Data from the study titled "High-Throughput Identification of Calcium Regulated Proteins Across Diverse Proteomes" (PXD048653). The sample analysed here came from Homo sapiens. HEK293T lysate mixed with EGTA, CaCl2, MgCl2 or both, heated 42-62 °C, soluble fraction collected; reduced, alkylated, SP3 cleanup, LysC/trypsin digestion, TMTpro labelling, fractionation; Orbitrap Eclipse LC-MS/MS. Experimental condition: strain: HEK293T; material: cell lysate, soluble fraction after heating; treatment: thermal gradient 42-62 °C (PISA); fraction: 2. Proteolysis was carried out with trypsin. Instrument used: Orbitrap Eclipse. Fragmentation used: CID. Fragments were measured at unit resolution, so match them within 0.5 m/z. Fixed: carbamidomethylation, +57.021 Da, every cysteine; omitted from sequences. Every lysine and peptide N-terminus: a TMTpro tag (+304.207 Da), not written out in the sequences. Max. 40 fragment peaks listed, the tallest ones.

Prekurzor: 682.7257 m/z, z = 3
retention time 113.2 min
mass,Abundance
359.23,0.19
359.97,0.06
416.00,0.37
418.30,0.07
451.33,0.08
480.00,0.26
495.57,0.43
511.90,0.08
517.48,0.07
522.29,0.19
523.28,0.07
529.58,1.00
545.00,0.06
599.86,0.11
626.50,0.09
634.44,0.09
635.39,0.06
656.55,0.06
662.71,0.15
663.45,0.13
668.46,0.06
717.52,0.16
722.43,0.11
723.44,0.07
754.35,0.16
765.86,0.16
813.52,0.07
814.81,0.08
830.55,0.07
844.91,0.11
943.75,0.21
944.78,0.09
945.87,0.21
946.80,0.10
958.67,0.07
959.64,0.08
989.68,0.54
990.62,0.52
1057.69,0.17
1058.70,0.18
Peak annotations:
- y3 +PSR, 359.23
- y4 +Y, 522.29
- y6 +SL, 722.43
- y9 +PAV, 989.68
- y9++, 495.57
- y10++ +V, 545.00
- b1 +I, 418.30
- b4 +NQG, 717.52
- b5 +L, 830.55
- b5++, 416.00
- b6 +Q, 958.67
- b6++, 480.00
- b7 +V, 1057.69
- b7++, 529.58
- b13++, 844.91
- y11-H2O++, 599.86
- y12-H2O++, 656.55
- b5-NH3, 813.52
- y4 iso1, 523.28
- y6 iso1, 723.44
Sequence: INQGLQVPAVSLYPSR
Confidence: 99%
Other contenders: none
Elemental formula: C86[13C]7H153N23[15N]2O26; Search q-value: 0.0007; From protein: Rap guanine nucleotide exchange factor 2 (RAPGEF2, Q9Y4G8); Organism: Homo sapiens; Residues the ladder does not order: N2-G4, P8-V10, S11-L12, P14-R16